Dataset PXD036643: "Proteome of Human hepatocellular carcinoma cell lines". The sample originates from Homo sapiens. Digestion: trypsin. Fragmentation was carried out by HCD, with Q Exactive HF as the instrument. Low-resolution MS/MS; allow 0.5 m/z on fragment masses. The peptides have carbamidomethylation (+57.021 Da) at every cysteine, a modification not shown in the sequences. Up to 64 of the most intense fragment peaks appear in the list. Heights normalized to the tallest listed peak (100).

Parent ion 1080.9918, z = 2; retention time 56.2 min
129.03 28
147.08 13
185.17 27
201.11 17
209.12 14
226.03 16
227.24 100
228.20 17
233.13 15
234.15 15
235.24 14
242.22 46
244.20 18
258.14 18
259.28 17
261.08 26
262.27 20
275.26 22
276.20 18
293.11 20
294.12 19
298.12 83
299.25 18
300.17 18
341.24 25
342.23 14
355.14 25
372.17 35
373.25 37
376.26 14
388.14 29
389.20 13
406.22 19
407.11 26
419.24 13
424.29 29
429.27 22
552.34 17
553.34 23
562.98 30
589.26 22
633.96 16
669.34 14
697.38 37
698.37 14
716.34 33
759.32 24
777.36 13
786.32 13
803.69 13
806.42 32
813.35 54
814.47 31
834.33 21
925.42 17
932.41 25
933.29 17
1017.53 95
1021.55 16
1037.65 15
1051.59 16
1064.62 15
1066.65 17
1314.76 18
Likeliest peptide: [Acetyl]-ALAGCPDSFLHHPYYQDK (prob. 99%)
Modifications: acetylation on the N-terminus
Chemical formula: C98H137N25O29S
Monoisotopic mass: 2159.9735 Da
Mass error: -2.0 ppm
Backbone bonds with an ion: 7 of 17
Protein match: Growth factor receptor-bound protein 10 (GRB10, Q13322)
Residues: 2-19
Protein's organism: Homo sapiens
Neutral mass: 2159.969 Da
Order not fixed by the main ion series: A1-L2, C5-H12, Y15-D17
Peak labels:
147.08,y1
553.34,y4
716.34,y5
813.35,y6
227.24,b2
298.12,b3
355.14,b4
129.03,y1-H2O
244.20,y2-H2O
372.17,y3-H2O
373.25,y3-NH3
209.12,b2-H2O
786.32,a8
932.41,y7-H2O or y15++